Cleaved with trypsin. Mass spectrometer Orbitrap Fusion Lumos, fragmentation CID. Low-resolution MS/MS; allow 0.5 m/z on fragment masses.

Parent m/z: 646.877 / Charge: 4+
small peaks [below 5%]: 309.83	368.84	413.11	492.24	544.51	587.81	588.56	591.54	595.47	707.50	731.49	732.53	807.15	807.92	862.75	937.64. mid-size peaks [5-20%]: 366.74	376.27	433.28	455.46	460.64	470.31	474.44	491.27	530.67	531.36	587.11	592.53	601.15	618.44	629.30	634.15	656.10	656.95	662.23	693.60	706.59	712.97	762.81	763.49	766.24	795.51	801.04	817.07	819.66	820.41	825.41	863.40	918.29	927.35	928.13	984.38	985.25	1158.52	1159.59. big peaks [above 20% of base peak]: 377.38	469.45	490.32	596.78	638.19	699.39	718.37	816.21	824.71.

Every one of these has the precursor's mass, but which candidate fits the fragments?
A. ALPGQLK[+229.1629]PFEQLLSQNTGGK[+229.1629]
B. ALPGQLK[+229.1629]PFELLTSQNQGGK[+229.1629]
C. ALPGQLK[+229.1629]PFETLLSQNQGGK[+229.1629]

Candidate C, ALPGQLK[+229.1629]PFETLLSQNQGGK[+229.1629]. In terms of matched b and y ions, the counts are 12 for A, 20 for B and 23 for C.

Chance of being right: 0.99
Identified fragments:
y1+: 376.27
y2+: 433.28
b7++: 469.45
y3+: 490.32
y3+ isotope: 491.27
y4+: 618.44
y10++: 638.19
b10++: 656.10
b11++: 706.59
y18+++: 801.04
b13++: 819.66
y13++: 824.71
b15++: 927.35
b7+: 937.64
b16++: 984.38